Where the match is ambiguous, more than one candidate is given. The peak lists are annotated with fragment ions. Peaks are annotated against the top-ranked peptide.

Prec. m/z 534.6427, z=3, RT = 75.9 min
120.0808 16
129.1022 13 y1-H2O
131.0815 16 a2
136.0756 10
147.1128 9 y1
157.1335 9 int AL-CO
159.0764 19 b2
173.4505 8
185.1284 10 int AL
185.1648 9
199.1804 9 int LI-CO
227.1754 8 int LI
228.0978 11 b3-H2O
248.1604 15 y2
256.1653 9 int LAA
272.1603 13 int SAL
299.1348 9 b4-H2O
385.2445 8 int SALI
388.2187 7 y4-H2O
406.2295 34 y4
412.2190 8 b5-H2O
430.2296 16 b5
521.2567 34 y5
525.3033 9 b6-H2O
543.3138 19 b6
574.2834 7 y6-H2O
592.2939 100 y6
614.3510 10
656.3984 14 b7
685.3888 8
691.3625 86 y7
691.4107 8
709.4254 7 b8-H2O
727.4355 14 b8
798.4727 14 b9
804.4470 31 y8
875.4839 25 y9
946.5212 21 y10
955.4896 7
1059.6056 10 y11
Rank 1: ASSALILAALVADGTTK (prob. 0.99)
PTMs: none; Formula: C70H124N18O24; Calculated mass: 1600.9036 Da; Explained intensity: 89%; Cleavages seen: 12 of 16; Source protein: UDP-N-acetylglucosamine 1-carboxyvinyltransferase (murA, A0AA86ANM3); Residues: 375-391; Organism: Sulfurospirillum multivorans; Precursor neutral mass: 1600.906 Da

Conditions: Species listed for the study: Sulfurospirillum multivorans and Sulfurospirillum cavolei NBRC 109482. Cells lysed by bead mill; crude extract run briefly into SDS gel, band excised, reduced, alkylated, trypsin digested, ZipTip desalted; nano-LC C18 90 min gradient, Orbitrap Fusion DDA with HCD. The sample: material: cells; extract: crude extract, short SDS gel cleanup. Enzyme used for proteolysis: trypsin. Which instrument and fragmentation? Orbitrap Fusion and HCD.